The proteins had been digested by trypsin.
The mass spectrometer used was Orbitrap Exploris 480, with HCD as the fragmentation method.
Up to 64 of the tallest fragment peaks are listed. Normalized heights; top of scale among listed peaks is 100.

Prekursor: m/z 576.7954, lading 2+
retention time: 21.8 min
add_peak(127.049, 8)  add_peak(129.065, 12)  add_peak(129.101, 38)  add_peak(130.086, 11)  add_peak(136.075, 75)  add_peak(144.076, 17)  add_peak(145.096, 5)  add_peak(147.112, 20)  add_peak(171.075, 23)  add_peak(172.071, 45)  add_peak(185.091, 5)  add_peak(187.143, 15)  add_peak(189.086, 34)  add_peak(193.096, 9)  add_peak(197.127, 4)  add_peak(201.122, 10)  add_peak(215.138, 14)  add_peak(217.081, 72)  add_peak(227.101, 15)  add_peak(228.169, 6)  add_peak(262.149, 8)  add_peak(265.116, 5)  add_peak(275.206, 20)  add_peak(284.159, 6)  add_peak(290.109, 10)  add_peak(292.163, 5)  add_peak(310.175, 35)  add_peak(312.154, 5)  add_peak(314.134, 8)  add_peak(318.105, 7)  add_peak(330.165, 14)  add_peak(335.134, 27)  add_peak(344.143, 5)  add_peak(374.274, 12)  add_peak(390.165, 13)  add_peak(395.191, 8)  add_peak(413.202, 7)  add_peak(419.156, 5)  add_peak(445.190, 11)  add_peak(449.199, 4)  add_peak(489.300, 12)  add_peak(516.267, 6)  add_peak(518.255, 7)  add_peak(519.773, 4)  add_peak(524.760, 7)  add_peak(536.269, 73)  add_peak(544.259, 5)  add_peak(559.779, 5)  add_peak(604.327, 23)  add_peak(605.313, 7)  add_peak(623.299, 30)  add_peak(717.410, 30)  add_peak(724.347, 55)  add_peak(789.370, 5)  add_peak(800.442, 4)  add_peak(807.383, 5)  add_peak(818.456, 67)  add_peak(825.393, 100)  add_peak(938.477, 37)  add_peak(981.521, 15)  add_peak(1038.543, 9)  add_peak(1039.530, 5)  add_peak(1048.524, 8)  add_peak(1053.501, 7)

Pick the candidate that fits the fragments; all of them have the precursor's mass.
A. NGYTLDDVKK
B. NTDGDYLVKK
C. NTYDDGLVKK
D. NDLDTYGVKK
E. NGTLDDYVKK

(A)

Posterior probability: 99%
Assigned peaks: 129.101: y1-H2O, 130.086: y1-NH3, 136.075: Imm-Y, 144.076: a2, 147.112: y1, 172.071: b2, 275.206: y2, 318.105: b3-NH3, 335.134: b3, 344.143: internal LDD, 374.274: y3, 419.156: b4-NH3, 445.190: internal TLDD, 489.300: y4, 519.773: y9(2+), 604.327: y5, 717.410: y6, 800.442: y7-H2O, 818.456: y7, 981.521: y8, 1038.543: y9
Another precursor seems to contribute: TDITTSPEYK (2+), giving 217.081: b2, 310.175: y2, 330.165: b3, 536.269: y4, 623.299: y5, 724.347: y6, 825.393: y7, 938.477: y8, 1053.501: y9